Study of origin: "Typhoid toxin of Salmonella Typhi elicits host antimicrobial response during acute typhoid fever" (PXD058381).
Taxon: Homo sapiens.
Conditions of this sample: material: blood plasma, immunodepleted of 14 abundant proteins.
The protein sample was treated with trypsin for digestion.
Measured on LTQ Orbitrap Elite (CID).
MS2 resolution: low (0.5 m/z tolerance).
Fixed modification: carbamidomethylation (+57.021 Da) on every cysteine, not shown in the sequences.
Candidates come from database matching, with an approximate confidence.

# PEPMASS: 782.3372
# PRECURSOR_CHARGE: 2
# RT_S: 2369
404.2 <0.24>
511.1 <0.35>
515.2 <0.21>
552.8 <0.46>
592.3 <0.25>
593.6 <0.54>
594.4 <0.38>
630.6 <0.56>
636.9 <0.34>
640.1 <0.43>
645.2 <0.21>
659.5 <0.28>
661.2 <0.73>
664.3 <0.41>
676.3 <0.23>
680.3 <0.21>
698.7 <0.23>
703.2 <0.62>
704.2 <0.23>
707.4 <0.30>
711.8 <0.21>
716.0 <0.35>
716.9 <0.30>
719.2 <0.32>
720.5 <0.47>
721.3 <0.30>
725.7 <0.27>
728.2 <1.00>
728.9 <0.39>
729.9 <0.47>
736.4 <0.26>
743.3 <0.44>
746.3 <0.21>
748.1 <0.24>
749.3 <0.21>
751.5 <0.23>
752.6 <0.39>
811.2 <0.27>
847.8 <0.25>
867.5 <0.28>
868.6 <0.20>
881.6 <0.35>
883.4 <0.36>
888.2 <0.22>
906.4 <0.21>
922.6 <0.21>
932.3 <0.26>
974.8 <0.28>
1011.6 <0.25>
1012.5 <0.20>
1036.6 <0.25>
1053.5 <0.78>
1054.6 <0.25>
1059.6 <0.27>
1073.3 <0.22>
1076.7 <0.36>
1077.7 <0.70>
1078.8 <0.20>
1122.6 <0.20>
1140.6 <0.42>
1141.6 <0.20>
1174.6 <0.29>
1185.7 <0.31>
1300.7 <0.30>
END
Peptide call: ELFYKADGESCSAS [99%]
Mods: only the fixed ones | Chemical formula: C66H98N16O26S | Organism: Homo sapiens | Neutral mass: 1562.660 Da | Stretches of unproven order: E1-L2, S12-S14
Ions assigned:
ion	m/z
y(5)	511.1
y(6)	640.1
y(12)(2+)	661.2
b(5)-NH3	664.3
b(6)	752.6
b(7)	867.5
b(7) iso1	868.6
y(9)	883.4
b(8)-H2O	906.4
y(10)	1011.6
y(10) iso1	1012.5
b(9)-NH3	1036.6
b(9)	1053.5
b(9) iso1	1054.6
b(10)-H2O	1122.6
b(10)	1140.6
b(10) iso1	1141.6
y(11)	1174.6
b(11)	1300.7